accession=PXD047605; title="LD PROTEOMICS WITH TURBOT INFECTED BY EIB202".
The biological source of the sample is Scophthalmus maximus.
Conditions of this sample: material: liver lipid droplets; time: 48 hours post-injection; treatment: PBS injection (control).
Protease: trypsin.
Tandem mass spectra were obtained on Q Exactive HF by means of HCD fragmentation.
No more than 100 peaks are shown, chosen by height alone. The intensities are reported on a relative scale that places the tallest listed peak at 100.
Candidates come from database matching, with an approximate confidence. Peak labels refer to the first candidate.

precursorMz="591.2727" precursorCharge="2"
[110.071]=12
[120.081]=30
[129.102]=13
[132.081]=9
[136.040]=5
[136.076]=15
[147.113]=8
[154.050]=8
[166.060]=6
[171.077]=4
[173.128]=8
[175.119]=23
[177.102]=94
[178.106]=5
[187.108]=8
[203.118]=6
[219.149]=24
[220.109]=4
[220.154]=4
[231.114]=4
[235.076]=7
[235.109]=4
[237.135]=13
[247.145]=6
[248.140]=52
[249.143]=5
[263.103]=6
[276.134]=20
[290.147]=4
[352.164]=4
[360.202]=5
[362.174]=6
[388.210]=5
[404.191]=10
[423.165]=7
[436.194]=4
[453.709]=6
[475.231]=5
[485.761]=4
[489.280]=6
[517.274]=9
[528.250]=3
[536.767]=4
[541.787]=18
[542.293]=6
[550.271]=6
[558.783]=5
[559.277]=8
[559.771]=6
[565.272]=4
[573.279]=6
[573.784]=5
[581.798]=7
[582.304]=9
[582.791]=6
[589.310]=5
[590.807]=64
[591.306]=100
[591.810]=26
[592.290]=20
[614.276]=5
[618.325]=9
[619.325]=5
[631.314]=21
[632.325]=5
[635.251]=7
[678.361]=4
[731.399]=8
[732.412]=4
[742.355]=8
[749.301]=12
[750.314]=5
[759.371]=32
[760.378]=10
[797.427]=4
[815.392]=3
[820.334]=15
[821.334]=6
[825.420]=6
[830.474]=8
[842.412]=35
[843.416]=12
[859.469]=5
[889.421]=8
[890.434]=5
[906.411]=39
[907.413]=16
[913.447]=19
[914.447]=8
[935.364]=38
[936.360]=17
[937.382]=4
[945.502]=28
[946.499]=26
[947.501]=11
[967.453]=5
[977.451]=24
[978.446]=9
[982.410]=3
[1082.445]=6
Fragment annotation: y1 = 175.119 | y2 = 290.147 | y3 = 404.191 | y4 = 517.274 | y5 = 631.314 | y6 = 759.371 | y7 = 906.411 | y7^2 = 453.709 | y8 = 977.451 | b2 = 276.134 | b3 = 423.165 | y6-NH3 = 742.355 | y7-CH4SO = 842.412 | y8-CH4SO = 913.447 | a1 = 177.102 | a2 = 248.140 | prec-CH4SO^2 = 559.277 | immonium F = 120.081 | a1 M+1 = 178.106 | a2 M+1 = 249.143 | y6 M+1 = 760.378 | y7-CH4SO M+1 = 843.416 | y7 M+1 = 907.413 | y8-CH4SO M+1 = 914.447 | y8 M+1 = 978.446
ID: [+57.0215]-FAM[+15.9949]QNLNDR [likely]